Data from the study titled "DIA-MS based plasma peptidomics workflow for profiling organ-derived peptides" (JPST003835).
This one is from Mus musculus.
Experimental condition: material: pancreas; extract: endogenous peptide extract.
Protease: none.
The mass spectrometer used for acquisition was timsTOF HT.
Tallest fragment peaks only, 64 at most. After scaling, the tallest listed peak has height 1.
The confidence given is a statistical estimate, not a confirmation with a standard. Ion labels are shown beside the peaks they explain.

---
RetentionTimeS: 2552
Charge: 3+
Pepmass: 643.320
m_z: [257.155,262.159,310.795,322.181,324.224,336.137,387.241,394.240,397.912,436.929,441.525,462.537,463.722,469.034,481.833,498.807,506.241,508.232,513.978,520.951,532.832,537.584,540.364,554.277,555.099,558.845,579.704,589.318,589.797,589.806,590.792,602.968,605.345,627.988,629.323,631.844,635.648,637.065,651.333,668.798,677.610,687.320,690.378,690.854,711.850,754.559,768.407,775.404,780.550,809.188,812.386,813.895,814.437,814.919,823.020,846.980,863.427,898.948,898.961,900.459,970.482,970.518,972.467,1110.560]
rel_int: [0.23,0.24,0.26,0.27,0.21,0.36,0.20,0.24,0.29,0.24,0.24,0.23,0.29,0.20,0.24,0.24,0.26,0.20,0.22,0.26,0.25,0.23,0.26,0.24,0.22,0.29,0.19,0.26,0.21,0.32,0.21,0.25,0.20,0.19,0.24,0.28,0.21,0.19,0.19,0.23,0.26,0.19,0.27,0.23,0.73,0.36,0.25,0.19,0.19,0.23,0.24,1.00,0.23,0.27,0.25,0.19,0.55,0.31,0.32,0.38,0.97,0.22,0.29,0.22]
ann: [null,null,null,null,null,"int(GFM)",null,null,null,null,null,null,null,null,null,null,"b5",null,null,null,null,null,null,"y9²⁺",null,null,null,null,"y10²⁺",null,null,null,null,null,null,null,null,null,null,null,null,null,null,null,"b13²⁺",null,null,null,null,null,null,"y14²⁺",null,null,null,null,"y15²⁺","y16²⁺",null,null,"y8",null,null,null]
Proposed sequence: MAVGFMLAHPYGFTRVM [confident, 99%]
Modifications: none | Intensity explained: 26% | Backbone bonds with an ion: 8 of 16